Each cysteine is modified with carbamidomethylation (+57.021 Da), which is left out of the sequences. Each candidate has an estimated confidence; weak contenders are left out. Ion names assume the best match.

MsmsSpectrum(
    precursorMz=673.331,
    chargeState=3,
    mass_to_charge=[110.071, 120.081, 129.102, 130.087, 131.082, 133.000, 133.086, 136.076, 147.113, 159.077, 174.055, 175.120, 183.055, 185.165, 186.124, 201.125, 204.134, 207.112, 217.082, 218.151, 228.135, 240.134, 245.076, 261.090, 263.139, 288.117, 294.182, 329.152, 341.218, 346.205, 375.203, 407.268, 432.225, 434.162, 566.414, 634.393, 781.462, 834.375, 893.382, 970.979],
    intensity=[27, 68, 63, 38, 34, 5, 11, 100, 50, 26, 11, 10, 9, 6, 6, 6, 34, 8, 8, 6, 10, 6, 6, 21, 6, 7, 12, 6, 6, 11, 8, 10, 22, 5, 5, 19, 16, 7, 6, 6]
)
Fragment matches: 136.076: imm Y, 120.081: imm F, 129.102: y1-H2O, 147.113: y1, 130.087: y1-NH3, 131.082: a2, 204.134: y3++, 159.077: b2, 634.393: y5, 781.462: y6, 294.182: y2, 407.268: y3, 228.135: internal-VQ, 375.203: internal-FVQ, 217.082: internal-TD, 288.117: b3, 245.076: internal-DE, 341.218: internal-VQL
Peptide candidates:
1. SAETDEADALAYFVQLFK: 0.90
Formula: C92H136N20O31; Theoretical neutral mass: 2016.9680 Da; Matched intensity: 72%; Cleavages seen: 7 of 17; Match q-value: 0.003; Residues the ladder does not order: S1-A2, T4-Y12, V14-Q15

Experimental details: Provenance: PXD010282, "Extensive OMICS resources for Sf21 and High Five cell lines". Species in the dataset: Spodoptera frugiperda and Trichoplusia ni. Conditions of this sample: strain: Sf21; material: cells; extract: tryptic peptides, high pH reversed-phase prefractionated; method: MaxQuant Andromeda peak list, HCD FTMS. Peptides were generated by digestion with trypsin. The peak lists were processed by MaxQuant, which moves fragments of known charge to their 1+ m/z.